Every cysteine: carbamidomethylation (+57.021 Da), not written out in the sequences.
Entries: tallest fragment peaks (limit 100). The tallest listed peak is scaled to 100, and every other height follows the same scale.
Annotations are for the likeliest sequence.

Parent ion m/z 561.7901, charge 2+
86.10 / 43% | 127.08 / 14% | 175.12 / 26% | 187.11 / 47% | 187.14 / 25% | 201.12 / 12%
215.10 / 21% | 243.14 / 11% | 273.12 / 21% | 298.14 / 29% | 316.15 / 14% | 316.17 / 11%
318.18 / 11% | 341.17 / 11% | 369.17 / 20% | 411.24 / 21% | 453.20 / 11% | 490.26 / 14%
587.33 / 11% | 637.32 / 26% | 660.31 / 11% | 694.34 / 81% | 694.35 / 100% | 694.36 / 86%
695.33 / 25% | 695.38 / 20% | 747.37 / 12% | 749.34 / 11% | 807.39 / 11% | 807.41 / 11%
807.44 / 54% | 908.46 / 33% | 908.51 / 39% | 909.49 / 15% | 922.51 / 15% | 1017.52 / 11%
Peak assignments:
m/z 86.10: immonium L/I
m/z 175.12: y1
m/z 187.11: a2
m/z 215.10: b2
m/z 273.12: y2-NH3
m/z 298.14: b3-H2O
m/z 316.15: b3
m/z 490.26: y4
m/z 637.32: y5
m/z 694.35: y6
m/z 807.44: y7
m/z 908.46: y8
Peptide: DVTIGFSLDR
Match confidence: 0.99
Precursor error: -5.4 ppm; Intensity explained: 46%; Precursor neutral mass: 1121.566 Da

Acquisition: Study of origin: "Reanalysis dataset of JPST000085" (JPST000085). Sampled organism(s): Homo sapiens. Recorded for this sample: strain: 585A1 induced pluripotent stem cell line; material: cells. Proteins were subjected to digestion with trypsin. Spectra from TripleTOF 5600.